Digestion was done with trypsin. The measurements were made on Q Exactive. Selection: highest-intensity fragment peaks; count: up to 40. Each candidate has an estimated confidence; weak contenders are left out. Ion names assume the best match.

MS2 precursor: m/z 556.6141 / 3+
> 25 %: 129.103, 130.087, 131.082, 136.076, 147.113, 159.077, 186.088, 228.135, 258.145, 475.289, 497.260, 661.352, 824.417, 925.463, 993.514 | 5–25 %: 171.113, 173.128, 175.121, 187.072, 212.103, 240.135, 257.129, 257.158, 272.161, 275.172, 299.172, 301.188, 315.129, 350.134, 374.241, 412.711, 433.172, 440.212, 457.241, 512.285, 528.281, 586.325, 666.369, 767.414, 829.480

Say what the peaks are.
147.113 [y1 +K], 275.172 [y2 +Q], 374.241 [y3 +V], 475.289 [y4 +T], 661.352 [y5 +E(+57.02)], 824.417 [y6 +Y], 412.711 [y6^2], 925.463 [y7 +T], 159.077 [b2 +SA], 272.161 [b3 +L], 457.241 [b5 +NA], 528.281 [b6 +A], 129.103 [y1-18], 130.087 [y1-17], 258.145 [y2-17], 440.212 [b5-17], 131.082 [a2], 186.088 [int. NA], 228.135 [int. LN], 299.172 [int. ALN], 350.134 [int. YE(+57.02)], 136.076 [immonium Y]

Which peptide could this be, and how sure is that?
SALNAANTTYE(+57.02)TVQK
Reliability: high, 90%